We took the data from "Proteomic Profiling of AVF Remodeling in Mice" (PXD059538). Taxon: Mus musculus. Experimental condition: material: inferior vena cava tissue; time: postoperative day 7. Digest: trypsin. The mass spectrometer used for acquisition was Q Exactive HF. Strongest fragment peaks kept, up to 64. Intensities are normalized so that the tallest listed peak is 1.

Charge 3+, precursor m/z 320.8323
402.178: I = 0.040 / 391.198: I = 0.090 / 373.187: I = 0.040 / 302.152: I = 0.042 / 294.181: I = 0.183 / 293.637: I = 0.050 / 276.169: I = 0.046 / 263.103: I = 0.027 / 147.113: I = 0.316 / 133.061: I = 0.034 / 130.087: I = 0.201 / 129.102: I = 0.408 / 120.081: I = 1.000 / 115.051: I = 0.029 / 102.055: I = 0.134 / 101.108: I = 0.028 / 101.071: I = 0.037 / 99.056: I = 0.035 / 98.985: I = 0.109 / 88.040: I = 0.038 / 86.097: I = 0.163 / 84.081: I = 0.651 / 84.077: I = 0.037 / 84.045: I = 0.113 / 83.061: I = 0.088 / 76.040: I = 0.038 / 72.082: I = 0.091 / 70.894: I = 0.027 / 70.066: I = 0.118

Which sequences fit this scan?
KFDEFFK [90%]

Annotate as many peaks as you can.
* 84.045 = Imm-E-H2O
* 84.081 = Imm-K-NH3
* 88.040 = Imm-D
* 101.108 = a1
* 102.055 = Imm-E
* 120.081 = Imm-F
* 129.102 = y1-H2O
* 130.087 = y1-NH3
* 147.113 = y1
* 263.103 = internal-FD
* 276.169 = b2
* 294.181 = y2
* 373.187 = b3-H2O
* 391.198 = b3

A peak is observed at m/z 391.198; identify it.
m/z 391.198 is assigned as b3, that is, the first 3 residues (KFD), charge 1+.

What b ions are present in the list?
b2 and b3.

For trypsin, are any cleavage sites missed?
1, after K1.

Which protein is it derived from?
Glypican-4 (Gpc4, P51655), residues 104 to 110.